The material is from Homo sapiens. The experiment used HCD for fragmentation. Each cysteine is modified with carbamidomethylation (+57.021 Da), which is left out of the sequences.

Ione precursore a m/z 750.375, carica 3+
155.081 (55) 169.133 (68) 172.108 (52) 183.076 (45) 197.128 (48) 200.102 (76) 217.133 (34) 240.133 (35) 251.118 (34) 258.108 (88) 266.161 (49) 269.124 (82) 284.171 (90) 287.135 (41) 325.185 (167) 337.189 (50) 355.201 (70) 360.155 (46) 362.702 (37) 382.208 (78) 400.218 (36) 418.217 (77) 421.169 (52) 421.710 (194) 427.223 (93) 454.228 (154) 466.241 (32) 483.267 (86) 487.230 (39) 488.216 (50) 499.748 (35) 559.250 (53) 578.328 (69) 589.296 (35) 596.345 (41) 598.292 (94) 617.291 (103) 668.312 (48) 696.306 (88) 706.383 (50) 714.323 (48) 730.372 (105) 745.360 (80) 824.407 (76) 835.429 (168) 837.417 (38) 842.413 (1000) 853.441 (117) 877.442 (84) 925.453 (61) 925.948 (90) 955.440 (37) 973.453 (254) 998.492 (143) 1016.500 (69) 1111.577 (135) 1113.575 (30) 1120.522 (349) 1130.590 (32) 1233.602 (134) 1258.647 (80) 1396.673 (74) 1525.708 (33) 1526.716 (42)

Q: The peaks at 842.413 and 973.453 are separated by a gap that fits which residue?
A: Taking the difference yields 131.040, in agreement with methionine (M), residue mass 131.040.

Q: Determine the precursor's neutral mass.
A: 2248.103 Da; that is (m/z − 1.00728) times 3.

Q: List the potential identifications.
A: {"QASLPVQEYLFMPFDQAHK": 0.99}

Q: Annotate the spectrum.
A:
169.133	internal PV-28
172.108	a2
183.076	b2-17
197.128	internal PV
200.102	b2
258.108	internal QE
266.161	y2-18
269.124	b3-18
284.171	y2
287.135	b3
325.185	internal PVQ
360.155	internal PFD
382.208	b4-18
400.218	b4
421.169	internal QEY
421.710	y7^2
454.228	internal PVQE
466.241	y4-17
483.267	y4
487.230	y8^2
488.216	internal PFDQ
559.250	internal PFDQA
578.328	b6-18
598.292	y5
617.291	internal PVQEY
696.306	internal PFDQAH
706.383	b7-18
730.372	internal PVQEYL
745.360	y6
824.407	y7-18
835.429	b8-18
842.413	y7
853.441	b8
925.453	y15^2
925.948	y15^2 isotope
955.440	y8-18
973.453	y8
998.492	b9-18
1016.500	b9
1111.577	b10-18
1120.522	y9
1233.602	y10
1258.647	b11-18
1396.673	y11
1525.708	y12
1526.716	y12 isotope

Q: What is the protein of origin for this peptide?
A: THO complex subunit 5 (THOC5, Q13769), residues 238 to 256.

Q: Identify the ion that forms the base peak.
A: At m/z 842.413: y7, corresponding to the last 7 residues (PFDQAHK), charge 1+.